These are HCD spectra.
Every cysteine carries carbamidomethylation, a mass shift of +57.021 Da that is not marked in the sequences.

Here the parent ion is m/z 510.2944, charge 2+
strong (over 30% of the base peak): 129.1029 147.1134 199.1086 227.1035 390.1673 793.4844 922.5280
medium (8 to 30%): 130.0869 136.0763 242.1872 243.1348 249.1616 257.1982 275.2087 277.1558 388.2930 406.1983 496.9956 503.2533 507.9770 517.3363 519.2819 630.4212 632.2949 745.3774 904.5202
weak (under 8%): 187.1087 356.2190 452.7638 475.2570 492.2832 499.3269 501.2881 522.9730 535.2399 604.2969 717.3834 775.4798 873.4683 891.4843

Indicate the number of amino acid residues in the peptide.
The peptide has 8 residues.

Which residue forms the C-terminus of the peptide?
K = lysine.

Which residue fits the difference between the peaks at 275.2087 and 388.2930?
The peaks are 113.0843 apart, matching leucine or isoleucine (L/I) with residue mass 113.0841.

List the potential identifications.
PEYLELKK
Est. probability: 0.99

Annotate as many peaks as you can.
129.1029 -> y1-H2O, 130.0869 -> y1-NH3, 136.0763 -> immonium Y, 147.1134 -> y1, 199.1086 -> a2, 227.1035 -> b2, 242.1872 -> int LK, 243.1348 -> int LE, 249.1616 -> int YL-CO, 257.1982 -> y2-H2O, 275.2087 -> y2, 277.1558 -> int YL, 356.2190 -> int LEL, 388.2930 -> y3, 390.1673 -> b3, 406.1983 -> int EYL, 452.7638 -> y7-H2O++, 475.2570 -> a4, 499.3269 -> y4-H2O, 501.2881 -> p-H2O++, 503.2533 -> b4, 517.3363 -> y4, 519.2819 -> int YLEL, 535.2399 -> int EYLE, 604.2969 -> a5, 630.4212 -> y5, 632.2949 -> b5, 717.3834 -> a6, 745.3774 -> b6, 775.4798 -> y6-H2O, 793.4844 -> y6, 873.4683 -> b7, 904.5202 -> y7-H2O, 922.5280 -> y7

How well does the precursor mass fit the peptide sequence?
The error is +4.3 ppm relative to the theoretical m/z of 510.2922.

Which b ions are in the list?
b2, b3, b4, b5, b6 and b7.

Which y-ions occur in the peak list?
y1, y2, y3, y4, y5, y6 and y7.